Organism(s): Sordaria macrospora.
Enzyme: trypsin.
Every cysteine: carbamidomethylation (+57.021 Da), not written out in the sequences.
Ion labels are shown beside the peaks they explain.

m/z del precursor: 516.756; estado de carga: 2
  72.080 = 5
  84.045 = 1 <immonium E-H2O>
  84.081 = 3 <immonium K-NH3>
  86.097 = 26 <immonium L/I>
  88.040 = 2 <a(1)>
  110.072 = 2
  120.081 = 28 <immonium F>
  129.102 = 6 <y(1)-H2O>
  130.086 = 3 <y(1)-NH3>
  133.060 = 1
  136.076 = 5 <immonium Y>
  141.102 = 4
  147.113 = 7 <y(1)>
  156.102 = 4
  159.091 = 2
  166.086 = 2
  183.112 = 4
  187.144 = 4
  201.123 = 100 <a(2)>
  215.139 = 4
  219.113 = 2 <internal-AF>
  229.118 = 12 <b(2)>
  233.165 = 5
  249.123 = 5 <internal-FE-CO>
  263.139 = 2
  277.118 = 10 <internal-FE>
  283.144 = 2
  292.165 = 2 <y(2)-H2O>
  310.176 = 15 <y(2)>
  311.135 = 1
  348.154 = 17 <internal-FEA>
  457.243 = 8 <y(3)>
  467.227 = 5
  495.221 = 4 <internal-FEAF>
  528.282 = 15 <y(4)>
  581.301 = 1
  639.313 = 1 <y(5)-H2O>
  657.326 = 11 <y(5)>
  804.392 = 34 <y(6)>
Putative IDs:
1. DIFEAFYK - confident
Formula: C51H69N9O14; Share of listed intensity explained: 87%; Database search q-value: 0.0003; Neutral mass: 1031.497 Da; Residues whose order the peaks leave open: D1-I2